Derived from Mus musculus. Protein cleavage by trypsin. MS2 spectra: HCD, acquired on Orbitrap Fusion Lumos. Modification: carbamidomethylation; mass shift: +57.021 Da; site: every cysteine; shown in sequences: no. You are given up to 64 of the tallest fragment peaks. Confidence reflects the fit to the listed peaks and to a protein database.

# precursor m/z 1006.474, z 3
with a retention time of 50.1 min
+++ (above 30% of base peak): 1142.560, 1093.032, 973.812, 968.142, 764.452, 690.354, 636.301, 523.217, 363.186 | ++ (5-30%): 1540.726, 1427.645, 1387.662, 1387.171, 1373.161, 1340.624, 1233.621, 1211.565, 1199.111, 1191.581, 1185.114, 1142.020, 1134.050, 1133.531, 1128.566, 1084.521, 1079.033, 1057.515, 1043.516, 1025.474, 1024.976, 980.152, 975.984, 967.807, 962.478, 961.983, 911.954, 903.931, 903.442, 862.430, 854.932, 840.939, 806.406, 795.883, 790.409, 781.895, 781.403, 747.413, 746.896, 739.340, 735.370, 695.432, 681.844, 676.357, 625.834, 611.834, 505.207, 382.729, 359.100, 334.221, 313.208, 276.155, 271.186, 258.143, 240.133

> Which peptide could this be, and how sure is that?
RRPVSVS[+79.9663]PSSSQEISENQYAVICSEK
Chance of being right: 95%
Runners-up: none

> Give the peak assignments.
973.812 (prec-H3PO4^3), 764.452 (b7-H3PO4), 523.217 (y4), 690.354 (b13-H3PO4^2), 636.301 (y5), 1093.032 (b20-H3PO4^2), 1142.560 (b21-H3PO4^2), 363.186 (y3), 806.406 (y7), 382.729 (b7-H3PO4^2), 1427.645 (y12), 975.984 (b18-H3PO4^2), 1199.111 (b22-H3PO4^2), 735.370 (y6), 1387.662 (b25-H3PO4^2+i), 313.208 (b2), 1057.515 (b19-H3PO4^2), 911.954 (b17-H3PO4^2), 854.932 (b16-H3PO4^2), 746.896 (b14-H3PO4^2), 258.143 (y2-H2O), 1025.474 (b18^2+i), 739.340 (b13^2), 1211.565 (y10), 1540.726 (y13), 276.155 (y2), 1387.171 (b25-H3PO4^2), 1142.020 (b20^2), 1024.976 (b18^2), 625.834 (b12-H3PO4^2), 903.931 (b16^2), 695.432 (b6), 790.409 (b15-H3PO4^2), 1340.624 (y11), 862.430 (b7), 795.883 (b14^2), 505.207 (y4-H2O), 1133.531 (b10)

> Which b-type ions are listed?
b2, b6, b7, b10, b13, b14, b16, b18 and b20.

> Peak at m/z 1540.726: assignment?
m/z 1540.726 is identified as y13, representing the last 13 residues (ISENQYAVICSEK), charge 1+.

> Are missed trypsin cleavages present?
Missed cleavages: 1; C-terminal to R1.

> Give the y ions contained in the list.
y2, y3, y4, y5, y6, y7, y10, y11, y12 and y13.